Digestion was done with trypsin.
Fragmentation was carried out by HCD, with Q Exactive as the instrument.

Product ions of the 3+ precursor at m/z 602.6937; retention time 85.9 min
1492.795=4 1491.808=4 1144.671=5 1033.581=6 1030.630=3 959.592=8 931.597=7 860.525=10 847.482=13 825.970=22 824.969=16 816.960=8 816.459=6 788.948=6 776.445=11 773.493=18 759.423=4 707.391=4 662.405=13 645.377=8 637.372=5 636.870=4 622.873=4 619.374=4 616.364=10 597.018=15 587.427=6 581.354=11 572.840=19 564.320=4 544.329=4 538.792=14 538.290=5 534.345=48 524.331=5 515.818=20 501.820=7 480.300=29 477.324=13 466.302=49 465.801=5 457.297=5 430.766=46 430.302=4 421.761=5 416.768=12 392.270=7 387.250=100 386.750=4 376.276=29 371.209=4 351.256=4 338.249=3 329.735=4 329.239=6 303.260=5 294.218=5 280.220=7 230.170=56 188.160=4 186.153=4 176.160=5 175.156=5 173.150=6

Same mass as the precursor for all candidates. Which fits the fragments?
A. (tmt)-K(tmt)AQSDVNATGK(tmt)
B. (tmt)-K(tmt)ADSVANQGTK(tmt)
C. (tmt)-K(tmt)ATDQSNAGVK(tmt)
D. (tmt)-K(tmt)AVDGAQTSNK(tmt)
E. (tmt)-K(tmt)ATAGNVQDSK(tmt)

B ((tmt)-K(tmt)ADSVANQGTK(tmt)).

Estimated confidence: 99%
Matched peaks:
| m/z | ion |
|---|---|
| 230.170 | tag ion |
| 294.218 | b1++ |
| 329.735 | b2++ |
| 376.276 | y1+ |
| 387.250 | b3++ |
| 421.761 | b4-H2O++ |
| 430.766 | b4++ |
| 477.324 | y2+ |
| 480.300 | b5++ |
| 515.818 | b6++ |
| 534.345 | y3+ |
| 572.840 | b7++ |
| 587.427 | b1+ |
| 597.018 | parent-NH3+++ |
| 636.870 | b8++ |
| 637.372 | b8++ isotope |
| 645.377 | y4-NH3+ |
| 662.405 | y4+ |
| 707.391 | b10-NH3++ |
| 759.423 | y5-NH3+ |
| 773.493 | b3+ |
| 776.445 | y5+ |
| 847.482 | y6+ |
| 860.525 | b4+ |
| 931.597 | a5+ |
| 959.592 | b5+ |
| 1030.630 | b6+ |
| 1033.581 | y8+ |
| 1144.671 | b7+ |